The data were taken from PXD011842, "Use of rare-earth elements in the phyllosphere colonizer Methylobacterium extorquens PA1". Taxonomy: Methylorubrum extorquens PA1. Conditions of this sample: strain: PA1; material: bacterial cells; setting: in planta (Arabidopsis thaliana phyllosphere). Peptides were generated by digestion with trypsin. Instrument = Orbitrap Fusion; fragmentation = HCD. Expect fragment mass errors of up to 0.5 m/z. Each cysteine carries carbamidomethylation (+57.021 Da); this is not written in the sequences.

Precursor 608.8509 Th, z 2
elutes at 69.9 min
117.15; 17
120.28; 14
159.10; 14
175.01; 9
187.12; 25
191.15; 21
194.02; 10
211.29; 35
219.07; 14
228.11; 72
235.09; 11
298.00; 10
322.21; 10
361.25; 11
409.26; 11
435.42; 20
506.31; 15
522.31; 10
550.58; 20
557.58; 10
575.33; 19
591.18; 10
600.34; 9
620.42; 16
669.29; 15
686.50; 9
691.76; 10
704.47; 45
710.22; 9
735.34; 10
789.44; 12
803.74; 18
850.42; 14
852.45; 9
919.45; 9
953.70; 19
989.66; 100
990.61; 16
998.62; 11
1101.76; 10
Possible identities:
* VQWVETLTLK, probability 99%
Mods: none | Elemental formula: C57H93N13O16 | Cleavages seen: 5 of 9 | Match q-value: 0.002
Fragment matches: y8 = 989.66, b2 = 228.11, y6 = 704.47, b2-NH3 = 211.29, y5 = 575.33, y7 = 803.74, y8 isotope = 990.61, imm(W) = 159.10, y3 = 361.25, y6-H2O = 686.50